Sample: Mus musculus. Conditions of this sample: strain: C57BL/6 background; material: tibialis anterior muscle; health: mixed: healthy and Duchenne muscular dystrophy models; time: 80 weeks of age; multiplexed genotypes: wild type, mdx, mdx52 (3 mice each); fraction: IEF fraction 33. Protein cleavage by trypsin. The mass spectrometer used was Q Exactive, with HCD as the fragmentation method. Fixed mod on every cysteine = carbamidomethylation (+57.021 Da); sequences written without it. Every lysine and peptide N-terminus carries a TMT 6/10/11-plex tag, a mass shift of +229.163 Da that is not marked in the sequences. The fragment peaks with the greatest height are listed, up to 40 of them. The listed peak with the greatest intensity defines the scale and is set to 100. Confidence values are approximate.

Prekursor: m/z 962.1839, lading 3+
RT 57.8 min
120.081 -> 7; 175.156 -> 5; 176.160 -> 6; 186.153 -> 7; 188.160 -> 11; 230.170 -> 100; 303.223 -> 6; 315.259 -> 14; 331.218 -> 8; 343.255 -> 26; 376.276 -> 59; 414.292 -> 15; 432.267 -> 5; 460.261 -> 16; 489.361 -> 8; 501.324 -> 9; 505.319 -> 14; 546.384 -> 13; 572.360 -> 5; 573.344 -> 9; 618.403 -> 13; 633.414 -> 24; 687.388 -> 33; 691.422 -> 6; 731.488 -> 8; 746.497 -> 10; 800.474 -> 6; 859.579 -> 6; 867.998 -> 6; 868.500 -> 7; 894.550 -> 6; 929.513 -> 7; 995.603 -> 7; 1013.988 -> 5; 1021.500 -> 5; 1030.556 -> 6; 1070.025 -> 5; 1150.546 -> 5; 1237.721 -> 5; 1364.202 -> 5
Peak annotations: 376.276 [y1 +K]; 489.361 [y2 +L]; 546.384 [y3 +G]; 633.414 [y4 +S]; 746.497 [y5 +L]; 859.579 [y6 +L]; 867.998 [y14++]; 331.218 [b1 +T]; 460.261 [b2 +E]; 573.344 [b3 +L]; 1021.500 [b6 +TW[Dioxidation]E]; 1150.546 [b7 +E]; 1070.025 [b16++]; 303.223 [a1]; 432.267 [a2]; 120.081 [imm F]; 230.170 [whole tag]; 868.500 [y14++ M+1]
Proposed peptide: TELTW[Dioxidation]EEERDFGASLLLSGLK
Match probability: 0.85
Modifications: dioxidation on W5; Elemental formula: C123[13C]8H208N28[15N]2O42; Calculated mass: 2883.5271 Da; Backbone bonds with an ion: 11 of 20; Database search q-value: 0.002; Protein's organism: Mus musculus; Neutral mass: 2883.530 Da; Order not fixed by the main ion series: T4-E6, E8-L15